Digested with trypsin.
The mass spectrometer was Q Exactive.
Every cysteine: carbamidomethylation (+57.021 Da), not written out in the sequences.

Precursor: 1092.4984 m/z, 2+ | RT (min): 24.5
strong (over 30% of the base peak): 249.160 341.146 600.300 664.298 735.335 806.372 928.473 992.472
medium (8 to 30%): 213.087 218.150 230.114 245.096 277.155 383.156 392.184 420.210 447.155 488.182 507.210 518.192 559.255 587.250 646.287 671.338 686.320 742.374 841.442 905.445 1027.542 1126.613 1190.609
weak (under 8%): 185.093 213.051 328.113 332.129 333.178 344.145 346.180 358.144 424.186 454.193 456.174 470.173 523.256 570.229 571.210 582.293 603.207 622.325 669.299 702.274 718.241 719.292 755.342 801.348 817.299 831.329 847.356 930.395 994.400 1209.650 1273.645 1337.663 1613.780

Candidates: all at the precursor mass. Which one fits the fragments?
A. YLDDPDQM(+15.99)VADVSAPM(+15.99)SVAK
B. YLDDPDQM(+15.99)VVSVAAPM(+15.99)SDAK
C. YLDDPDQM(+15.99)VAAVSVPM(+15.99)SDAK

YLDDPDQM(+15.99)VVSVAAPM(+15.99)SDAK, labeled B. Counting the matched b and y ions gives 9 for A, 14 for B and 12 for C.

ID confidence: high
Peak labels: 185.093 (int. DP-CO); 213.087 (int. DP); 218.150 (y2+); 245.096 (int. PM(+15.99)); 249.160 (a2+); 277.155 (b2+); 328.113 (int. DDP); 332.129 (int. PM(+15.99)S); 333.178 (y3+); 341.146 (int. PDQ); 344.145 (int. LDD); 346.180 (int. M(+15.99)VV); 392.184 (b3+); 420.210 (y4+); 447.155 (int. PM(+15.99)SD); 456.174 (int. DPDQ); 488.182 (int. PDQM(+15.99)); 507.210 (b4+); 518.192 (int. PM(+15.99)SDA); 587.250 (int. PDQM(+15.99)V); 600.300 (y6-CH4SO+); 646.287 (y6-H2O+); 664.298 (y6+); 671.338 (y7-CH4SO+); 686.320 (int. PDQM(+15.99)VV); 719.292 (b6+); 735.335 (y7+); 742.374 (y8-CH4SO+); 806.372 (y8+); 841.442 (y9-CH4SO+); 847.356 (b7+); 905.445 (y9+); 928.473 (y10-CH4SO+); 992.472 (y10+); 1027.542 (y11-CH4SO+); 1126.613 (y12-CH4SO+); 1190.609 (y12+); 1273.645 (y13-CH4SO+); 1613.780 (y16-CH4SO+)